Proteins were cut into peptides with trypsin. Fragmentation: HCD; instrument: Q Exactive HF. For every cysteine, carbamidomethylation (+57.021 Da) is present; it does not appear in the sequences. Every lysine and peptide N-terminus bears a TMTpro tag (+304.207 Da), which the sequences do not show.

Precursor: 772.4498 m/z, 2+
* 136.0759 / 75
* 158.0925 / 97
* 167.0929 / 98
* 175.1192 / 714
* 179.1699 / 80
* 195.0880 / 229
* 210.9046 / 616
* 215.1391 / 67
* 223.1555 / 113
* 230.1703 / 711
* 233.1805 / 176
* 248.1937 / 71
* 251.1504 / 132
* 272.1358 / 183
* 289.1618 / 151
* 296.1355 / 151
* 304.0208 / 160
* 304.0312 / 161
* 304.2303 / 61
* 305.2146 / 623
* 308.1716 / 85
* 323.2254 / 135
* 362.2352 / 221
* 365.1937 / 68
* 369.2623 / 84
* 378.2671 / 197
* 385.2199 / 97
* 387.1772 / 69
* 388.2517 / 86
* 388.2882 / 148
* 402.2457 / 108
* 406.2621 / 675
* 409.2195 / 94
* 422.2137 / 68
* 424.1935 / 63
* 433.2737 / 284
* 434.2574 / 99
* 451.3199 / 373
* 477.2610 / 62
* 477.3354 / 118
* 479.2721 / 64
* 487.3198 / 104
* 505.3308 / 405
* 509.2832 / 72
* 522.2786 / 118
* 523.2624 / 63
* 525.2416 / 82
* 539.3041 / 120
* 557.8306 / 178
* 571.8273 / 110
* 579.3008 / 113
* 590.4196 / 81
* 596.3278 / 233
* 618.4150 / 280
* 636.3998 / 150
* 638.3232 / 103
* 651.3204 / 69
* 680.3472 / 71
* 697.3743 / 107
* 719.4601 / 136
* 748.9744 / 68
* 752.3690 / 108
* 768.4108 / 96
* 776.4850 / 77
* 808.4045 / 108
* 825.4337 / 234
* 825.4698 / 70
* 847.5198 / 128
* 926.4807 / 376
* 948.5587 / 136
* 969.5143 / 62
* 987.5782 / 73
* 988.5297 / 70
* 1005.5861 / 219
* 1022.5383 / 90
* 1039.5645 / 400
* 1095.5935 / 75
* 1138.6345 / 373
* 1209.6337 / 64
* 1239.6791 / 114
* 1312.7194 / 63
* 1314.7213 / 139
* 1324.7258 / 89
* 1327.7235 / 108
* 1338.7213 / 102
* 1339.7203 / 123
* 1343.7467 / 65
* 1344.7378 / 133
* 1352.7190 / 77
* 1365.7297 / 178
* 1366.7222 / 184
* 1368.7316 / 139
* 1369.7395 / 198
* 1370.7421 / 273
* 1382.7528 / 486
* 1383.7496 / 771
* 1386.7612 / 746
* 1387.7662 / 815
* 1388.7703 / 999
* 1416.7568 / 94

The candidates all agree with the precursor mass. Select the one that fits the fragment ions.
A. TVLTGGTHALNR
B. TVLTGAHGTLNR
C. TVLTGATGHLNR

C, that is, TVLTGATGHLNR. b and y ions matched: 14 for A, 16 for B and 19 for C.

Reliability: near certain
Marked peaks: 175.1192 is y1, 289.1618 is y2, 402.2457 is y3, 539.3041 is y4, 596.3278 is y5, 697.3743 is y6, 768.4108 is y7, 825.4337 is y8, 926.4807 is y9, 1039.5645 is y10, 1138.6345 is y11, 406.2621 is b1, 505.3308 is b2, 618.4150 is b3, 719.4601 is b4, 776.4850 is b5, 847.5198 is b6, 1005.5861 is b8, 571.8273 is b9^2, 158.0925 is y1-NH3, 272.1358 is y2-NH3, 385.2199 is y3-NH3, 522.2786 is y4-NH3, 579.3008 is y5-NH3, 680.3472 is y6-NH3, 808.4045 is y8-NH3, 1022.5383 is y10-NH3, 487.3198 is b2-H2O, 987.5782 is b8-H2O, 378.2671 is a1, 477.3354 is a2, 590.4196 is a3, 296.1355 is int TGH, 308.1716 is int GHL, 365.1937 is int HLN, 409.2195 is int TGHL, 422.2137 is int GHLN, 305.2146 is tag ion